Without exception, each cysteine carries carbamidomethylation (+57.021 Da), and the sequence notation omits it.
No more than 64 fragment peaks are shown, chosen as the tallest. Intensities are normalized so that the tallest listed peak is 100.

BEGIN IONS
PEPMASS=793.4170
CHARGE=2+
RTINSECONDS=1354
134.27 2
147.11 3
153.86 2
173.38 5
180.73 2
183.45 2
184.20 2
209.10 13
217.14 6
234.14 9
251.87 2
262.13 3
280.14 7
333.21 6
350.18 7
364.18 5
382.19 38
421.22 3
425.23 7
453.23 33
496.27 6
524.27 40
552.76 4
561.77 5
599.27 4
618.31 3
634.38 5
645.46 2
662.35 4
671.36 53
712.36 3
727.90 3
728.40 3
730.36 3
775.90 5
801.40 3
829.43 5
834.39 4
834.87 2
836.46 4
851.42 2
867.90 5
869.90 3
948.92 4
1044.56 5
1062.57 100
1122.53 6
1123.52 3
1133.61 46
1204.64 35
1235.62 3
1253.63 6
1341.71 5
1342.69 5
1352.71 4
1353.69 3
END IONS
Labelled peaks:
- y10, 1062.57
- y13++, 671.36
- y11, 1133.61
- b5, 524.27
- b3, 382.19
- y12, 1204.64
- b4, 453.23
- int. HA, 209.10
- y2, 234.14
- int. HAA, 280.14
- a4, 425.23
- y3, 333.21
- b11-H2O, 1122.53
- a2, 217.14
- b12, 1253.63
- b3-H2O, 364.18
- b11-H2O++, 561.77
- y13, 1341.71
- y6, 634.38
- y10-H2O, 1044.56
- y8, 836.46
- y13-H2O++, 662.35
- b12-H2O++, 618.31
- y14++ iso1, 728.40
- y14++, 727.90
- b12-H2O, 1235.62
- y1, 147.11
Top candidate: MIHAAPETTSTIVSK (near certain)
Mods: none
Theoretical neutral mass: 1584.8181 Da
Error: +0.8 ppm
Explained intensity: 82%
Backbone bonds with an ion: 10 of 14
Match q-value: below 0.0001
Protein's organism: Ferrimicrobium acidiphilum
Measured neutral mass: 1584.819 Da
Residues the ladder does not order: P6-E7, S10-I12

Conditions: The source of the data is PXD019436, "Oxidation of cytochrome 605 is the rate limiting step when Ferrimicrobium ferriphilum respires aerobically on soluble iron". The analysed material came from Ferrimicrobium acidiphilum DSM 19497. Cells lysed in 1% SDS with sonication, reduced with TCEP, alkylated with iodoacetamide, chloroform-methanol precipitated, trypsin digested, SepPak cleaned, basic reverse phase fractionated into 12 fractions; nano C18 LC on Orbitrap Fusion, DDA HCD. Sample details: strain: DSM 19497; material: cells. Protein digestion was performed with trypsin. MS instrument: Orbitrap Fusion | fragmentation: HCD.